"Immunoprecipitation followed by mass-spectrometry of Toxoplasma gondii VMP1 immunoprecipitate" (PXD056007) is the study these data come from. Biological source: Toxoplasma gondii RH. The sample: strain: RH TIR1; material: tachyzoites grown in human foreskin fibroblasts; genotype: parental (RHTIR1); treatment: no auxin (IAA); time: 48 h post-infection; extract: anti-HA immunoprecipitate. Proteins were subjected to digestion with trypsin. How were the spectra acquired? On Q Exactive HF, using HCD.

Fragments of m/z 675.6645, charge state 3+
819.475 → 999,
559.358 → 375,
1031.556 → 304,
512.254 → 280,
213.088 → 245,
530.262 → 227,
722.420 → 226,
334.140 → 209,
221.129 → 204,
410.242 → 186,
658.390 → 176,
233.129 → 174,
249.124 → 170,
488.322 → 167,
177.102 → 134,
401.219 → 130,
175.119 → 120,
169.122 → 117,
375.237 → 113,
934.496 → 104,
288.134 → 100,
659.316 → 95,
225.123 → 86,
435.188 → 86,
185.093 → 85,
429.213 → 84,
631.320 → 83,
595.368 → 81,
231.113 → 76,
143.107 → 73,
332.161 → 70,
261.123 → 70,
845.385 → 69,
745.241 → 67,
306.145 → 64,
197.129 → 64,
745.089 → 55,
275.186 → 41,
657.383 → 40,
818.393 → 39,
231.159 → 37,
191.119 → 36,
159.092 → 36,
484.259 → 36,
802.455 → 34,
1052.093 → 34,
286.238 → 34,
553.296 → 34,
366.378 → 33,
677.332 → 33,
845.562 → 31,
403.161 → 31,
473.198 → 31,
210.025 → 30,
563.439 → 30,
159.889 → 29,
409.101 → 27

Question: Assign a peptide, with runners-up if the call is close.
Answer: (pyro)-QLGFTFADMPDPYALTVR
Reliability: 99%

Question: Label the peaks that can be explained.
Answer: y1 = 175.12 | int(PD-CO) = 185.09 | a2 = 197.13 | int(PD) = 213.09 | int(FT-CO) = 221.13 | b2 = 225.12 | int(FT-H2O) = 231.11 | int(PY-CO) = 233.13 | int(FT) = 249.12 | int(PY) = 261.12 | int(GFT-H2O) = 288.13 | int(GFT) = 306.15 | int(PYA) = 332.16 | int(FAD) = 334.14 | y3 = 375.24 | a4 = 401.22 | y7^2 = 410.24 | b4 = 429.21 | int(TFAD) = 435.19 | y4 = 488.32 | b5-H2O = 512.25 | b5 = 530.26 | y5 = 559.36 | b6-H2O = 659.32 | b6 = 677.33 | y6 = 722.42 | y7-NH3 = 802.46 | y7 = 819.48 | b8-H2O = 845.39 | y8 = 934.50 | y9 = 1031.56

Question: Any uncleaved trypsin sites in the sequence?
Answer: None present.

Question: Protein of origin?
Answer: M16 family peptidase, putative (BN1205_017120, A0A0F7UYU2), residues 395 to 412; number of other genes with the same peptide: 1.

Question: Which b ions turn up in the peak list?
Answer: b2, b4, b5 and b6.